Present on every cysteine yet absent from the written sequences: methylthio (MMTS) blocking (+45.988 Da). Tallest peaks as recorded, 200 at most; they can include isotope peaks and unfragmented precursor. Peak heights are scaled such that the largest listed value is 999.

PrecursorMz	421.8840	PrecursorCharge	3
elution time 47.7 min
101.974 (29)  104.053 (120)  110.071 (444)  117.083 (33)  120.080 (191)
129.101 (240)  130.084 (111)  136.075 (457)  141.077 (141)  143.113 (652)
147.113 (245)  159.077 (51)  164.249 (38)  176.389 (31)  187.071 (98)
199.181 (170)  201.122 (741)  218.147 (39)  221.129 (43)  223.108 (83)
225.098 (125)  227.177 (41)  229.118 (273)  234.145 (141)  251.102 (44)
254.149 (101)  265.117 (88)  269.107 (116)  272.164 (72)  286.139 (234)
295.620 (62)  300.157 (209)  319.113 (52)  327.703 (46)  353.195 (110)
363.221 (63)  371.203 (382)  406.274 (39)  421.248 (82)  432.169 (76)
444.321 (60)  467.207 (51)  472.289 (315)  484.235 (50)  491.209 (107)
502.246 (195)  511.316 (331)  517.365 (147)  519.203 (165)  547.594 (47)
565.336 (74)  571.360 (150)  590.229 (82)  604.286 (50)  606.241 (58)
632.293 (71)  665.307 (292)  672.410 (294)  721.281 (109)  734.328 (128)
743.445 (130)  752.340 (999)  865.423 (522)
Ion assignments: 147.113 = y1; 234.145 = y2; 371.203 = y3; 502.246 = y4; 665.307 = y5; 752.340 = y6; 865.423 = y7; 286.139 = b3; 129.101 = y1-H2O; 130.084 = y1-NH3; 353.195 = y3-H2O; 484.235 = y4-H2O; 734.328 = y6-H2O; 159.077 = int(AD-CO); 187.071 = int(AD); 199.181 = int(LL-CO); 201.122 = int(LS); 223.108 = int(SY-CO); 225.098 = int(HS); 227.177 = int(LL); 229.118 = int(DL); 251.102 = int(SY); 269.107 = int(MH); 300.157 = int(ADL); 432.169 = int(YMH); 519.203 = int(SYMH); 104.053 = M immonium; 110.071 = H immonium; 136.075 = Y immonium
Best candidate: VADLLSYMHSK 99%
PTMs: none
Molecular formula: C56H90N14O17S
Calculated monoisotopic mass: 1262.6329 Da
Precursor error: -2.2 ppm
Source protein: Glyceraldehyde-3-phosphate dehydrogenase (gapdh-2, A0AAD8CQR7)
Position in protein: 324-334
Neutral mass: 1262.630 Da
Residues whose order the peaks leave open: V1-D3

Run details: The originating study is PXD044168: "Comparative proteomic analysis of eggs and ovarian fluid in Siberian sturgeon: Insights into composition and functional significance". Sample source (organism): Acipenser baerii. The digestion used trypsin. Instrument: Orbitrap Exploris 480.